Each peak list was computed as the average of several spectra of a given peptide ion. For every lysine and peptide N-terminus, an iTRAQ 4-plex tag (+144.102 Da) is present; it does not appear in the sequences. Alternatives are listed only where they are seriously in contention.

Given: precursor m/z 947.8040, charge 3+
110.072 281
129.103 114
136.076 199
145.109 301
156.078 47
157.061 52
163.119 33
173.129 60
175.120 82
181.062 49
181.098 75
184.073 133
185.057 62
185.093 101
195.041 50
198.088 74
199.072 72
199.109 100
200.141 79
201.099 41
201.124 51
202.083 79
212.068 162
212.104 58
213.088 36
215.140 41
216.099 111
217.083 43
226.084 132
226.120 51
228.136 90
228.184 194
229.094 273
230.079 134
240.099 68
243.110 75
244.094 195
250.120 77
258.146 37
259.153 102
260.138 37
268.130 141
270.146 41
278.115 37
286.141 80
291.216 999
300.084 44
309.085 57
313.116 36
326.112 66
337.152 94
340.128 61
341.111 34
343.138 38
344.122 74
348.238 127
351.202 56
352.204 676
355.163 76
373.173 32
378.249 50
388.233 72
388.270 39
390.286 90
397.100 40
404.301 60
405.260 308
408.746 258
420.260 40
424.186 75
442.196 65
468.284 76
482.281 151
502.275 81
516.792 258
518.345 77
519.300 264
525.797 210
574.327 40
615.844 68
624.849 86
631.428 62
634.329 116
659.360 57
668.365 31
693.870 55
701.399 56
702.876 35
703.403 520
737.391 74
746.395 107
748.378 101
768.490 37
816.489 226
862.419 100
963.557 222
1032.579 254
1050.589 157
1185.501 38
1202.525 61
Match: KGNDLFSPTSSSIENNNNDNNK (very high)
Explained intensity: 65%
Identified fragments:
145.109 → whole tag
173.129 → internal SI-28
181.098 → internal PT-18
185.093 → internal SP
199.109 → internal PT
201.099 → internal NN-28
201.124 → internal SI
202.083 → internal ND-28
216.099 → internal EN-28
226.084 → internal EN-18
229.094 → internal NN
230.079 → internal ND
244.094 → internal EN
268.130 → internal SPT-18
286.141 → internal SPT
291.216 → y1
343.138 → internal NNN
344.122 → internal NND
352.204 → b4^2+
373.173 → internal SPTS
388.233 → y2-17
405.260 → y2
408.746 → b5^2+
482.281 → b6^2+
502.275 → y3-17
516.792 → b7-18^2+
519.300 → y3
525.797 → b7^2+
574.327 → b8^2+
615.844 → b9-18^2+
624.849 → b9^2+
634.329 → y4
659.360 → b10-18^2+
668.365 → b10^2+
702.876 → b11-18^2+
703.403 → b4
746.395 → b12-18^2+
748.378 → y5
816.489 → b5
862.419 → y6
963.557 → b6
1032.579 → b7-18
1050.589 → b7
1202.525 → y9-17

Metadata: This one is from Plasmodium falciparum. Fragmentation method: HCD.